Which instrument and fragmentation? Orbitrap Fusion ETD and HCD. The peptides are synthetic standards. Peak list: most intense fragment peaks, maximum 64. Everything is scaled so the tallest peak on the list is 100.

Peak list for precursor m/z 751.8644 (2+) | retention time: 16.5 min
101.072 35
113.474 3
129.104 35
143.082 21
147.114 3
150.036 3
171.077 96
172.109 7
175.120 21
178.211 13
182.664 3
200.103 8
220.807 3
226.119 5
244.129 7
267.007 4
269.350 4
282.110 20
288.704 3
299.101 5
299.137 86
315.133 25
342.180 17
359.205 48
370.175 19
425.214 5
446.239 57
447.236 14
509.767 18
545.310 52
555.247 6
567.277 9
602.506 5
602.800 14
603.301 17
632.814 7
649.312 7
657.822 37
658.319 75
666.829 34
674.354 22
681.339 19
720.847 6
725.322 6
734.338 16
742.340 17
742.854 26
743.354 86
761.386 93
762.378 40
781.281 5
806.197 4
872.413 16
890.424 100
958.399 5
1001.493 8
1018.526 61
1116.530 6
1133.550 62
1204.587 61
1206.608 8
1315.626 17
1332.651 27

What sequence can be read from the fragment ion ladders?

The 2+ precursor at m/z 751.8644 corresponds to a neutral mass of 1501.714 Da.

Reading from the C-terminal end, the y series starts at water plus a proton (19.018):
y1 175.120: +156.102 = R
y3 359.205: +184.085 = tentatively P + S, order unknown
y4 446.239: +87.034 = S
y5 545.310: +99.071 = V
y6 674.354: +129.044 = E
y7 761.386: +87.032 = S
y8 890.424: +129.038 = E
y9 1018.526: +128.102 = K
y10 1133.550: +115.024 = D
y11 1204.587: +71.037 = A
y12 1332.651: +128.064 = Q
Step from the last y ion to MH+: 170.07 = Q with the terminal +42.01

We read the b series from the N-terminus, starting from a proton (1.007):
b1 171.077: +170.070 = Q with the terminal +42.01
b2 299.137: +128.060 = Q
b3 370.175: +71.038 = A
b? 742.340: +372.165 = tentatively W + W

That gives [+42.0106]-QQADKESEVS[184.085 Da]R; these steps do not settle the rest.

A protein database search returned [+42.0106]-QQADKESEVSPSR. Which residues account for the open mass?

Gap 184.085 -> PS (184.085)
Whole peptide: calculated 1501.701 Da, measured 1501.714.

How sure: strong
Annotated peaks:
mz,ion
101.07,imm Q
143.08,a1
171.08,b1
172.11,QA-CO internal
175.12,y1
200.10,QA internal
244.13,DK internal
282.11,b2-NH3
299.14,b2
315.13,QAD internal
342.18,a3
359.21,y3
370.18,b3
446.24,y4
447.24,y4 13C
509.77,y9^2
545.31,y5
567.28,y10^2
602.80,y11^2
603.30,y11^2 13C
657.82,y12-H2O^2
658.32,y12-NH3^2
666.83,y12^2
674.35,y6
725.32,b6-NH3
742.34,b6
742.85,p-H2O^2
743.35,p-NH3^2
761.39,y7
762.38,y7 13C
872.41,y8-H2O
890.42,y8
1001.49,y9-NH3
1018.53,y9
1116.53,y10-NH3
1133.55,y10
1204.59,y11
1315.63,y12-NH3
1332.65,y12